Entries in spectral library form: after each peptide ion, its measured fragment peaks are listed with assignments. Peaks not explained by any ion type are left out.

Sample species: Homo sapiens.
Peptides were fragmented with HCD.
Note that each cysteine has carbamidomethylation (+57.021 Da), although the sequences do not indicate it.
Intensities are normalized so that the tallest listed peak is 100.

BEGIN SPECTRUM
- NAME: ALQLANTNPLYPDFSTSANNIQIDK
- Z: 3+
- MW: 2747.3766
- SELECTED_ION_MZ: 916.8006
peak_mz | relative abundance % | Ion
----- | ----- | -----
120.0811 | 26 | Imm-F
129.1024 | 16 | y1-H2O
130.0864 | 20 | y1-NH3
136.0759 | 64 | Imm-Y
147.1129 | 29 | y1
157.1337 | 31 | a2
183.1497 | 27 | int. PL-CO
185.0922 | 26 | int. PD-CO
185.1289 | 25 | b2
211.1441 | 23 | int. PL
213.0873 | 100 | int. PD
216.0984 | 16 | int. NT
229.0938 | 7 | int. NN
235.1070 | 13 | int. FS
242.1500 | 22 | int. LQ
245.1133 | 6 | y2-NH3
262.1403 | 79 | y2
313.1872 | 62 | b3
325.1873 | 7 | int. NPL
360.1561 | 48 | int. PDF
374.2079 | 15 | int. PLY
375.2239 | 51 | y3
376.1531 | 6 | int. YPD
426.2726 | 20 | b4
447.1862 | 14 | int. PDFS
485.2773 | 24 | y4-H2O
486.2593 | 36 | y4-NH3
497.3089 | 29 | b5
503.2840 | 54 | y4
611.3492 | 6 | b6
616.3682 | 18 | y5
694.3881 | 6 | b7-H2O
695.3707 | 7 | b7-NH3
730.4081 | 21 | y6
775.3790 | 18 | y14++
808.4284 | 22 | b8-H2O
809.4191 | 46 | b8-NH3
826.4473 | 38 | b8
827.4369 | 18 | y7-NH3
844.4531 | 51 | y7
1002.5219 | 61 | y9
1019.5635 | 17 | b10-NH3
1036.5872 | 15 | b10
1103.5651 | 30 | y10
1182.6144 | 17 | b11-NH3
1190.5936 | 34 | y11
1199.6405 | 7 | b11
1337.6647 | 12 | y12
1452.7057 | 6 | y13
1549.7621 | 21 | y14
END SPECTRUM
Assignment confidence: 99%

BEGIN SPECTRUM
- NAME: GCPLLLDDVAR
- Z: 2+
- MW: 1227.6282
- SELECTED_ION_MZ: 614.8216
peak_mz | relative abundance % | Ion
----- | ----- | -----
183.1491 | 34 | int. PL-CO
190.0643 | 6 | a2
211.1440 | 29 | int. PL
218.0591 | 21 | b2
315.1136 | 3 | b3
324.2281 | 17 | int. PLL
345.2233 | 14 | y3
400.1978 | 5 | a4
428.1971 | 7 | b4
460.2521 | 16 | y4
506.2958 | 44 | y9++
541.2769 | 2 | b5
575.2780 | 22 | y5
688.3613 | 63 | y6
801.4452 | 77 | y7
914.5256 | 19 | y8
1011.5809 | 100 | y9
END SPECTRUM
Assignment confidence: 99%

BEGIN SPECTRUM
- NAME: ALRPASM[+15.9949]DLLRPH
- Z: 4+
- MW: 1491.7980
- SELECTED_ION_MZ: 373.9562
peak_mz | relative abundance % | Ion
----- | ----- | -----
110.0714 | 17 | Imm-H
112.0871 | 6 | Imm-R-NH3
141.1020 | 5 | int. PA-CO
156.0766 | 23 | y1
157.1334 | 38 | a2
169.0964 | 4 | int. PA
185.1281 | 5 | b2
235.1186 | 24 | y2-H2O
253.1291 | 24 | y2
254.1603 | 24 | int. RP
270.1920 | 31 | int. LR
318.2027 | 16 | y5++
325.1970 | 6 | int. RPA
341.2288 | 16 | b3
350.1008 | 5 | int. SM[+15.9949]D
375.7156 | 4 | y6++
383.2764 | 6 | int. LLR
409.2301 | 26 | y3
410.2873 | 5 | a4
412.2281 | 7 | int. RPAS
436.8985 | 4 | y11+++
438.2826 | 9 | b4
481.3254 | 5 | a5
505.2904 | 5 | y4-NH3
509.3187 | 10 | b5
518.1885 | 8 | int. PASM[+15.9949]D
522.3140 | 100 | y4
578.3398 | 5 | b6-H2O
635.3967 | 25 | y5
750.4236 | 27 | y6
END SPECTRUM
Assignment confidence: 99%